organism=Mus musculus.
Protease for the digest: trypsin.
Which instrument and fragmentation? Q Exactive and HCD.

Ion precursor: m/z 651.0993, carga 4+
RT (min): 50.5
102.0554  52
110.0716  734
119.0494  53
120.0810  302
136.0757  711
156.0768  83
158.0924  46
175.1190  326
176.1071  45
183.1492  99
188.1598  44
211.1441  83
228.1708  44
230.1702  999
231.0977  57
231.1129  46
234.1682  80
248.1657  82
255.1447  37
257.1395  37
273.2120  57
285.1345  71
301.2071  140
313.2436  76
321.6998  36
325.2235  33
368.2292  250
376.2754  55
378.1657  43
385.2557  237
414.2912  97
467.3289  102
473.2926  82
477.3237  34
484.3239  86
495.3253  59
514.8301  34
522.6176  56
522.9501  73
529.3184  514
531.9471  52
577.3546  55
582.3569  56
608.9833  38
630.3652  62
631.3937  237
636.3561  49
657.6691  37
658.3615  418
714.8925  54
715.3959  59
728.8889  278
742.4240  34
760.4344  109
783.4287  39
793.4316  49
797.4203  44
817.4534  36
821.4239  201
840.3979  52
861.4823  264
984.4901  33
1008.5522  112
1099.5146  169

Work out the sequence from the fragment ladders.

The neutral mass of the precursor (m/z 651.0993, 4+) is 2600.368 Da.

Start at 19.018 (water plus a proton) and follow the y series from the C-terminus:
y1 175.1190: +156.1012 = R
y3 385.2557: +210.1367 = possibly L/I + P (order not shown)
y4 484.3239: +99.0682 = V
y5 631.3937: +147.0698 = F
y6 760.4344: +129.0407 = E
y7 861.4823: +101.0479 = T
y8 1008.5522: +147.0699 = F
Mass difference, last y ion to MH+: 1592.82 = an unassigned stretch

Reading the b ions from the N-terminus, with a proton (1.007) as the start:
b1 301.2071: +300.1998 = A with the terminal +229.16
b2 414.2912: +113.0841 = L/I
b3 529.3184: +115.0272 = D
b4 658.3615: +129.0431 = E
b5 821.4239: +163.0624 = Y
b6 984.4901: +163.0662 = Y
b7 1099.5146: +115.0245 = D

The complement of y 1008.5522 lies 494.32 from b 1099.5146: possibly H + K(+229.16) (order not shown)

What the steps support is (tmt)-ALDEYYD[gap 494.32]FTEFV[gap 210.1367]R; they leave the rest open. L = Leu or Ile.

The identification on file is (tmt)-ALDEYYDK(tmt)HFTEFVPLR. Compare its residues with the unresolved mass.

The gap of 494.32 is K(tmt)H, calculated 494.317.
The gap of 210.1367 is PL, calculated 210.137.
Peptide mass: 2600.368 Da (calculated).

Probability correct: 0.99
Identified fragments: 102.0554 -> immonium E; 110.0716 -> immonium H; 120.0810 -> immonium F; 136.0757 -> immonium Y; 158.0924 -> y1-NH3; 175.1190 -> y1; 183.1492 -> internal-PL-CO; 211.1441 -> internal-PL; 230.1702 -> intact tag; 231.0977 -> internal-TE; 257.1395 -> internal-HF-CO; 273.2120 -> a1; 285.1345 -> internal-HF; 301.2071 -> b1; 368.2292 -> y3-NH3; 378.1657 -> internal-FTE; 385.2557 -> y3; 414.2912 -> b2; 467.3289 -> internal-K(tmt)H-CO; 473.2926 -> internal-DK(tmt); 484.3239 -> y4; 495.3253 -> internal-K(tmt)H; 529.3184 -> b3; 531.9471 -> b9 3+; 630.3652 -> a4; 631.3937 -> y5; 636.3561 -> internal-YDK(tmt); 657.6691 -> b12 3+; 658.3615 -> b4; 728.8889 -> b8 2+; 742.4240 -> y6-H2O; 760.4344 -> y6; 793.4316 -> a5; 797.4203 -> b9 2+; 821.4239 -> b5; 861.4823 -> y7; 984.4901 -> b6; 1008.5522 -> y8; 1099.5146 -> b7